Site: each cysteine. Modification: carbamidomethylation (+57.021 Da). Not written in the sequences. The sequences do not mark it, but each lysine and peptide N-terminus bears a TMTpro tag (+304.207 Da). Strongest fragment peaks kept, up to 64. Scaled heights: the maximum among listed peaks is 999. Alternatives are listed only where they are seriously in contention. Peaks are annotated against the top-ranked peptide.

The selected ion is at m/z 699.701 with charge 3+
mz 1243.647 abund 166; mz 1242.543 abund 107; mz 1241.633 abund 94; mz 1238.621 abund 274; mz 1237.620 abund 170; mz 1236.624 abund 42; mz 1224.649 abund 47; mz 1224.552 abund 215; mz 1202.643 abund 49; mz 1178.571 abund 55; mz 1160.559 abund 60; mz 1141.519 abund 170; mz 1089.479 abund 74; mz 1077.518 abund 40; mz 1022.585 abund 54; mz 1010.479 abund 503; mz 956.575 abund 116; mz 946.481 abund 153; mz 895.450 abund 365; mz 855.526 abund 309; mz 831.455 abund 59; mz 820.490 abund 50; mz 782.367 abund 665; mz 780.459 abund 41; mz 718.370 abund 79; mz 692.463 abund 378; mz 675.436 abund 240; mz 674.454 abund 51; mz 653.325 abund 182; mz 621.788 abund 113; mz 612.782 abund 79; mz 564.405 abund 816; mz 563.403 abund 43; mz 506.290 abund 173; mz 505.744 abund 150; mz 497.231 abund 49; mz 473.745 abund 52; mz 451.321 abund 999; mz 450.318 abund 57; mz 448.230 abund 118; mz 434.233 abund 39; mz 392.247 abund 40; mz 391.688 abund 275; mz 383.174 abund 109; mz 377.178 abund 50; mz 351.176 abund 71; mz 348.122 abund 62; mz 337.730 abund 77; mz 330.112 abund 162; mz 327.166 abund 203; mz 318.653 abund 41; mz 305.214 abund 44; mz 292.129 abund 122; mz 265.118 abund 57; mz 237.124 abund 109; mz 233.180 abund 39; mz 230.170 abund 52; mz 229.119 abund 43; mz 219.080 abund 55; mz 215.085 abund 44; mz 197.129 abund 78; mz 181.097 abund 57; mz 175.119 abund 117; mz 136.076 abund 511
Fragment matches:
- y1, 451.32
- y2, 564.41
- y3, 692.46
- y4, 855.53
- y5, 956.58
- y7, 1202.64
- b1, 392.25
- b2, 506.29
- b3, 653.33
- b4, 782.37
- b5, 895.45
- b6, 1010.48
- b7, 1141.52
- y3-H2O, 674.45
- y3-NH3, 675.44
- b4-CH4SO, 718.37
- b5-CH4SO, 831.46
- b6-CH4SO, 946.48
- b7-CH4SO, 1077.52
- b8-CH4SO, 1178.57
- b8-H2O, 1224.55
- int(ID), 229.12
- int(TY-CO), 237.12
- int(TY), 265.12
- int(YQ), 292.13
- int(DMT-H2O), 330.11
- int(DMT), 348.12
- immonium Y, 136.08
- whole tag, 305.21
Shortlist:
1) SNM(+15.99)EIDMTYQLK (99%)
Mods: oxidation on M3
Elemental formula: C78[13C]14H151N17[15N]4O29S2
Theoretical neutral mass: 2096.0779 Da
Intensity explained: 68%
Order taken from the database: none
Likely also present: FLSQIESDR (2+), giving y1 175.12, y3 377.18, b4 780.46, b6 1022.59, b8 1224.65

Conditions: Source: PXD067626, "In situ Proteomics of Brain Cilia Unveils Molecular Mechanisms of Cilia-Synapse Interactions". Biological source: Mus musculus. Conditions of this sample: extract: streptavidin-enriched biotinylated proteins; fraction: fraction 6. The protease used was trypsin. Fragmentation method: HCD.